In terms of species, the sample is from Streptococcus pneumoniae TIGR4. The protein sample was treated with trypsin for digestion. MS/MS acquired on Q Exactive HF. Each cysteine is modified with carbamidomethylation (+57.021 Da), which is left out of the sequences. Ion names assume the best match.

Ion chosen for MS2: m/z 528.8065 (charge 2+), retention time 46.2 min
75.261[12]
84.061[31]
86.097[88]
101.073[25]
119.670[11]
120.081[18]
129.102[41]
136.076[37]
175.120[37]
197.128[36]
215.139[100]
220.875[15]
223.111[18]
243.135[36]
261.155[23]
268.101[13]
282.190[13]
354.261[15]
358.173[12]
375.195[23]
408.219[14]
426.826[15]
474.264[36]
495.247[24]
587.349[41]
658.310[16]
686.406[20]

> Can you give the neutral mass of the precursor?
1055.598 Da; that is (m/z − 1.00728) times 2.

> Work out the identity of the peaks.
{"175.120": "y1", "375.195": "y3", "474.264": "y4", "587.349": "y5", "686.406": "y6", "243.135": "b2", "358.173": "y3-NH3", "215.139": "a2", "86.097": "Imm-L/I"}

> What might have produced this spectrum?
1. LEQVLVAER 99%